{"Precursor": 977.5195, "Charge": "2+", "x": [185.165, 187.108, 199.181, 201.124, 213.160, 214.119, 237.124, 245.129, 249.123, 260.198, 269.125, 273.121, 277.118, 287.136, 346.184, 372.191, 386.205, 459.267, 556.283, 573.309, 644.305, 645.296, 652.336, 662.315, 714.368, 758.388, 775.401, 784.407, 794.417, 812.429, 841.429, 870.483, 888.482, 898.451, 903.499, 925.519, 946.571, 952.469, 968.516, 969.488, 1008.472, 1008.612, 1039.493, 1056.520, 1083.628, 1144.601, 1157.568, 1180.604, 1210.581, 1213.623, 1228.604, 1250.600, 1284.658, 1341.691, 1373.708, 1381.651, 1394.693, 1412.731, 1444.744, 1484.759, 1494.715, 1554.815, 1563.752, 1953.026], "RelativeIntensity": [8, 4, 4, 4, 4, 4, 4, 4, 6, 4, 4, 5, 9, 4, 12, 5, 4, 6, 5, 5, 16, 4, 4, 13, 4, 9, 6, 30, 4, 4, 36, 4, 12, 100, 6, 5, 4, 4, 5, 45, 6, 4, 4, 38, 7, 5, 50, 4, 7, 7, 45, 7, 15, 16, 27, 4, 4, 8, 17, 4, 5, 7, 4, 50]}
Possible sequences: {"GTQLDDLQHELMISIIK": "strong"}
Modifications: none | Molecular formula: C85H144N22O28S | Calculated monoisotopic mass: 1953.0241 Da | Bond coverage: 8 of 16 | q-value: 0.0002 | Protein: Nucleoporin NUP188 (NUP188, P52593) | Protein positions: 580-596 | Order not fixed by the main ion series: G1-Q3, D5-Q8, E10-L11, S14-I15, I16-K17
Ion assignments:
260.20: y2
946.57: y8
1083.63: y9
1554.82: y13
287.14: b3
1008.47: b9
1250.60: b11
1381.65: b12
1494.72: b13
269.13: b3-H2O
1563.75: b14-H2O
968.52: prec-H2O 2+

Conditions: The sample was prepared from Saccharomyces cerevisiae. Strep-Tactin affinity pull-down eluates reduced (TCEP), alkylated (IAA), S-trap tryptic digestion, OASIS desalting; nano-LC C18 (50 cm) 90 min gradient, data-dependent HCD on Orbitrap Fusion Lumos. Sample details: material: affinity pull-down eluate. Digestion was done with trypsin. Acquisition was done on Orbitrap Fusion Lumos. Where isotope peaks gave a fragment's charge, it was converted to its singly charged m/z.